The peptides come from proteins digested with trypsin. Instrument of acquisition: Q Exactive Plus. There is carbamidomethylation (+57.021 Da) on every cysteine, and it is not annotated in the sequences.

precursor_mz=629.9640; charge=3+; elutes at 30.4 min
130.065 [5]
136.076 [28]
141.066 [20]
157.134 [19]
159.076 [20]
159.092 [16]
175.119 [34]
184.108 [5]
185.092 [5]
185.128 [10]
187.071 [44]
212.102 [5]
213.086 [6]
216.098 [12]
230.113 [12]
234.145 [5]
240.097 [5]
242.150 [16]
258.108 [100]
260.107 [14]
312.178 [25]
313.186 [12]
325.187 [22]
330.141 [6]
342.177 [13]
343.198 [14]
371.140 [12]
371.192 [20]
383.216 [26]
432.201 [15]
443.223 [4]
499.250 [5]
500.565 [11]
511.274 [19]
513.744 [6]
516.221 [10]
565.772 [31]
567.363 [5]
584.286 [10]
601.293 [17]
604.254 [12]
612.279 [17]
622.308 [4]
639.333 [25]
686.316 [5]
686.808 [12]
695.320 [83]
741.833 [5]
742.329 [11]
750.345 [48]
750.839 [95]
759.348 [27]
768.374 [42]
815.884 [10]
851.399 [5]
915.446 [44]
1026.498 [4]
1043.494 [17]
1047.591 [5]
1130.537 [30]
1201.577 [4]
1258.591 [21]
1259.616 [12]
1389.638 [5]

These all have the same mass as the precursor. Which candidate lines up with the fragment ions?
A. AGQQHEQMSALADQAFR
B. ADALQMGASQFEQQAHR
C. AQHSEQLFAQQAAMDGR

The answer is B. Match counts for b and y ions: 1 for A, 22 for B and 1 for C.

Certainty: almost certain
Peaks accounted for: 157.134 int(AL-CO) | 159.076 a2 | 175.119 y1 | 185.128 int(AL) | 187.071 b2 | 216.098 int(SQ) | 230.113 a3 | 240.097 b3-H2O | 242.150 int(LQ) | 258.108 b3 | 260.107 int(QM) | 312.178 y2 | 313.186 int(ALQ) | 343.198 a4 | 371.192 b4 | 383.216 y3 | 499.250 b5 | 511.274 y4 | 513.744 y8-NH3 2+ | 565.772 y9 2+ | 601.293 y10 2+ | 612.279 b6-H2O | 622.308 y5-NH3 | 639.333 y5 | 686.316 y12-H2O 2+ | 686.808 y12-NH3 2+ | 695.320 y12 2+ | 750.345 y13-H2O 2+ | 750.839 y13-NH3 2+ | 759.348 y13 2+ | 768.374 y6 | 815.884 y14 2+ | 851.399 y15 2+ | 915.446 y7 | 1043.494 y8 | 1130.537 y9 | 1201.577 y10 | 1258.591 y11 | 1389.638 y12